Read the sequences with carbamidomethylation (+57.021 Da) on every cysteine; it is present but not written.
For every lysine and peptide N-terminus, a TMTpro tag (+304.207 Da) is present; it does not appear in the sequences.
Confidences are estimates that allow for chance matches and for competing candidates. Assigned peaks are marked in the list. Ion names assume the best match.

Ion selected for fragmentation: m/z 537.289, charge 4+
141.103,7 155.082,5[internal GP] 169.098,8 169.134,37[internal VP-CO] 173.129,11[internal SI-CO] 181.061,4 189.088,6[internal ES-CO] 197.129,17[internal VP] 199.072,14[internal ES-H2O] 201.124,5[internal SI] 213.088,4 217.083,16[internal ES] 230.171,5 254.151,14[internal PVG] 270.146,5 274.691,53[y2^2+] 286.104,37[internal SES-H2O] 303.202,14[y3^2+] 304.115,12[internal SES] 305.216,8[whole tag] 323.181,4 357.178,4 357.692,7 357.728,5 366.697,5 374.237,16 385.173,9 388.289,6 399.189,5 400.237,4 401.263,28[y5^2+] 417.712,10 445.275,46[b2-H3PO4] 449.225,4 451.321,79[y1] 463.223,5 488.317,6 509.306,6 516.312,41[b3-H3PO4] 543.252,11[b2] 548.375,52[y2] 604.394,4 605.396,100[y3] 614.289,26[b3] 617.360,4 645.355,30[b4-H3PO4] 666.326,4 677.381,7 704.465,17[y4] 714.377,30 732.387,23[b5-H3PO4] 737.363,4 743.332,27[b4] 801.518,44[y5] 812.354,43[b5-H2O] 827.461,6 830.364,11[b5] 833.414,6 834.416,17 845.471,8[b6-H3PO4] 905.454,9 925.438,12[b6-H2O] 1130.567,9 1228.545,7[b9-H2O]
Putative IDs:
1. S[+79.9663]AAESISESVPVGPK: 99%
Modifications: phosphorylation on S1
Calculated monoisotopic mass: 2145.1216 Da
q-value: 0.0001
Protein match: Ubiquitin carboxyl-terminal hydrolase 5 (Usp5, P56399)
Taxon: Mus musculus

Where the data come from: The sample originates from Mus musculus. Enzyme used for proteolysis: trypsin. Precursor fragmentation: HCD.